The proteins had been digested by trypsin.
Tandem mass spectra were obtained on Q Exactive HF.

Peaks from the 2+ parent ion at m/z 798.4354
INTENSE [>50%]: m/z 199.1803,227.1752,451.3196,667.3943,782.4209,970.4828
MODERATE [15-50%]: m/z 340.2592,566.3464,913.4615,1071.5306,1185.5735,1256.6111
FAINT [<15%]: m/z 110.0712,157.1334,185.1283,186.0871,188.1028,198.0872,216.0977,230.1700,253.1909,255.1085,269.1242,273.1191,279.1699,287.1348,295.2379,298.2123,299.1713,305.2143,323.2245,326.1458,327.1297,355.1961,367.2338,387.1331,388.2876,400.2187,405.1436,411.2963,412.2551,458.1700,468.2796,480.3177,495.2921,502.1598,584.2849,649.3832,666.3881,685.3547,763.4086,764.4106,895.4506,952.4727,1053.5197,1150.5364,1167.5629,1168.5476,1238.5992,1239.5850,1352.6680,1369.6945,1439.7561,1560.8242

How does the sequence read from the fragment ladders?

The precursor's neutral mass is 1594.856 Da, given m/z 798.4354 and charge 2+.

The y-ion series, read from the C-terminus, with a start of 19.018 (water plus a proton):
y1 451.3196: +432.3018 = K(+304.21)
y2 566.3464: +115.0268 = D
y3 667.3943: +101.0479 = T
y4 782.4209: +115.0266 = D
y5 913.4615: +131.0406 = M
y6 970.4828: +57.0213 = G
y7 1071.5306: +101.0478 = T
y8 1185.5735: +114.0429 = N
y9 1256.6111: +71.0376 = A
y10 1369.6945: +113.0834 = L/I
Between the last y ion and the whole peptide (MH+): 226.17 = a gap consistent with L/I + L/I

b series | from N-terminus | start H+ (1.007):
b2 227.1752: +226.1679 = a gap consistent with L/I + L/I
b3 340.2592: +113.0840 = L/I
b4 411.2963: +71.0371 = A

What the steps support is (226.1679 Da)LANTGMDTDK[TMTpro]; they leave the rest open. Read L as L or I.

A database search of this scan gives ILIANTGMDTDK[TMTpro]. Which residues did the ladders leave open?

The gap of 226.1679 is IL, calculated 226.168.
The peptide's calculated mass is 1594.856 Da.

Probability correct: 99%
Matched peaks: internal IA-28 (157.1334); internal IA (185.1283); internal AN (186.0871); internal NT-28 (188.1028); internal NT-18 (198.0872); a2 (199.1803); internal NT (216.0977); b2 (227.1752); internal NTG-18 (255.1085); internal ANT-18 (269.1242); internal NTG (273.1191); internal ANT (287.1348); internal LIA (298.2123); internal IAN (299.1713); intact tag (305.2143); b3 (340.2592); internal IANT (400.2187); internal TGMD (405.1436); b4 (411.2963); internal LIAN (412.2551); y1 (451.3196); y2 (566.3464); y8-18(2+) (584.2849); y3-18 (649.3832); b7-17 (666.3881); y3 (667.3943); y10(2+) (685.3547); y4-18 (764.4106); y4 (782.4209); y5-18 (895.4506); y5 (913.4615); y6-18 (952.4727); y6 (970.4828); y7-18 (1053.5197); y7 (1071.5306); y8-18 (1167.5629); y8-17 (1168.5476); y8 (1185.5735); y9-18 (1238.5992); y9-17 (1239.5850); y9 (1256.6111); y10-17 (1352.6680); y10 (1369.6945)